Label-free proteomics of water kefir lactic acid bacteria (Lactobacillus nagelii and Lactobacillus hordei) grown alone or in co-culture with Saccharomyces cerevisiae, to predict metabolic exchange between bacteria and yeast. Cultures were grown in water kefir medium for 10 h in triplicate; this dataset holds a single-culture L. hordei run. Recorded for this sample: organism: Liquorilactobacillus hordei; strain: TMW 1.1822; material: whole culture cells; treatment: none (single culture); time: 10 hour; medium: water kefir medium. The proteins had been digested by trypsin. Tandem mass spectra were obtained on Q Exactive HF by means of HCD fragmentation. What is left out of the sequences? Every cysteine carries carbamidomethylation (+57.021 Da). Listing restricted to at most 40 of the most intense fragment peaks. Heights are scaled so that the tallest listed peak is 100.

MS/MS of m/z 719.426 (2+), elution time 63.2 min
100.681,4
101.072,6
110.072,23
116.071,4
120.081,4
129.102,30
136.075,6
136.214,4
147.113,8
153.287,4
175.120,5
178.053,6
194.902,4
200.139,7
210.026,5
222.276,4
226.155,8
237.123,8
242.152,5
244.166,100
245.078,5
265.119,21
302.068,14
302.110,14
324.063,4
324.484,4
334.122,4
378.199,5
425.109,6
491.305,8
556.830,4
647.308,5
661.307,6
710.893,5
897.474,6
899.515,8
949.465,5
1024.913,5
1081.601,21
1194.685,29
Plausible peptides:
1. KAQQLAQELAIPK [good]
Intensity explained: 51%
Backbone bonds with an ion: 5 of 12
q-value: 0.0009
Precursor neutral mass: 1436.837 Da
Interpreted peaks: y1 +K (147.113); y2 +P (244.166); b2 +KA (200.139); b8 (897.474); b10 +LA (1081.601); b11 +I (1194.685); y1-H2O (129.102); y2-H2O (226.155); int(QL) (242.152); imm(Q) (101.072)